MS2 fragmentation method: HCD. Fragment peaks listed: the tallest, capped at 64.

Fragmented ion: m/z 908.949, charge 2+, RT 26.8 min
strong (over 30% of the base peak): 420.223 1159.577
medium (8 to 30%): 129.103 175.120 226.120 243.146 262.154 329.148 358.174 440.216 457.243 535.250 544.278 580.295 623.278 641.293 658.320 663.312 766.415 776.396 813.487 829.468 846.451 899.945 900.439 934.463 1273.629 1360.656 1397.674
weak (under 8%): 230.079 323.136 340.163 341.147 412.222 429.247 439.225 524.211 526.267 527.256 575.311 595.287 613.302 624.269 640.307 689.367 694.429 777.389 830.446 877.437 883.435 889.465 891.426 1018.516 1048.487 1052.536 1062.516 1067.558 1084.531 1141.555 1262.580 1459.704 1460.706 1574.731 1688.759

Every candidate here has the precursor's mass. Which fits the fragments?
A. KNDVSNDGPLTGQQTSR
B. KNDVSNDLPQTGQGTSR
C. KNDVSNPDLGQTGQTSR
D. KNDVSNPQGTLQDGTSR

D

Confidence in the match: 99%
Peak assignments: {"y1": 175.120, "b2-NH3": 226.120, "int. ND": 230.079, "b2": 243.146, "y2": 262.154, "int. NDV": 329.148, "b3-H2O": 340.163, "b3-NH3": 341.147, "b3": 358.174, "y4": 420.223, "a4": 429.247, "y8²⁺": 439.225, "b4-NH3": 440.216, "b4": 457.243, "b5-H2O": 526.267, "b5-NH3": 527.256, "y5": 535.250, "b5": 544.278, "y11²⁺": 580.295, "b6-H2O": 640.307, "b6-NH3": 641.293, "b6": 658.320, "y6": 663.312, "y7": 776.396, "y8": 877.437, "b8": 883.435, "precursor-H2O²⁺": 899.945, "precursor-NH3²⁺": 900.439, "y9": 934.463, "y10": 1062.516, "y11-H2O": 1141.555, "y11": 1159.577, "y12": 1273.629, "y13": 1360.656, "b13": 1397.674, "y14": 1459.704, "y14 isotope": 1460.706, "y15": 1574.731}